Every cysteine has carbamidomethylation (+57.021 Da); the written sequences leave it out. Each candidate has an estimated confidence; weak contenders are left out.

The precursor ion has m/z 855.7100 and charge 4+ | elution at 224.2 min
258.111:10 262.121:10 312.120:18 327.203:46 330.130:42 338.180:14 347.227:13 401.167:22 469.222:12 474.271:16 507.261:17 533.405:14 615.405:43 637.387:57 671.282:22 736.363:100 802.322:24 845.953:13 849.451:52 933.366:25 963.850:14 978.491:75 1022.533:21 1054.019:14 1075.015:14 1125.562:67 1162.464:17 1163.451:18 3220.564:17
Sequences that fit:
* VLNFPSVVLQHFLVGLTSTELFELTQCSLK	good, 90%
PTMs: only the fixed ones
Monoisotopic mass: 3418.8211 Da
Mass error: -3.0 ppm
Share of listed intensity explained: 48%
Bonds covered: 8 of 29
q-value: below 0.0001
Protein: F-box domain-containing protein (pes-2.1, G5ECQ5)
Species: Caenorhabditis elegans
Measured neutral mass: 3418.811 Da
Fragment ions:
347.227 → y3
507.261 → y4
736.363 → y6
849.451 → y7
978.491 → y8
1125.562 → y9
327.203 → b3
474.271 → b4
262.121 → internal-NF

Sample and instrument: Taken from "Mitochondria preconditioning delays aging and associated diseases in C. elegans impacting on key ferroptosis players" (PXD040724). Sampled organism(s): Caenorhabditis elegans. Recorded for this sample: material: whole worms; extract: tryptic digest of worm lysate. Protease for the digest: trypsin. The instrument in this experiment was Q Exactive.